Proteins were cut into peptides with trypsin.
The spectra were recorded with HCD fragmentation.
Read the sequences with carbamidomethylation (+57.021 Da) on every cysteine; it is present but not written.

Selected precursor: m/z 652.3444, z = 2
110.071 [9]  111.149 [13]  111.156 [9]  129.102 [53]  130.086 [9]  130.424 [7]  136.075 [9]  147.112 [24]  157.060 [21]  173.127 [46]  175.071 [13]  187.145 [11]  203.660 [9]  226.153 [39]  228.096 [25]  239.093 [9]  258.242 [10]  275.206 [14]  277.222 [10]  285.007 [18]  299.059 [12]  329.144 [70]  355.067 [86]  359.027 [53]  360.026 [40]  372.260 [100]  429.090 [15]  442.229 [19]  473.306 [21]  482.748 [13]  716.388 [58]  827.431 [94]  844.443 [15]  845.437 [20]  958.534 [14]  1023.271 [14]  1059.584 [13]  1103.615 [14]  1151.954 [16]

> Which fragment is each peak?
[(147.112, "y_1"), (275.206, "y_2"), (372.260, "y_3"), (473.306, "y_4"), (716.388, "y_6"), (844.443, "y_7"), (175.071, "b_2"), (129.102, "y_1-H2O"), (130.086, "y_1-NH3"), (827.431, "y_7-NH3"), (157.060, "b_2-H2O"), (228.096, "b_3-H2O"), (329.144, "b_4-H2O"), (442.229, "b_5-H2O"), (226.153, "internal PK")]

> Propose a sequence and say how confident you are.
- SSATIQNETPKK, probability 0.99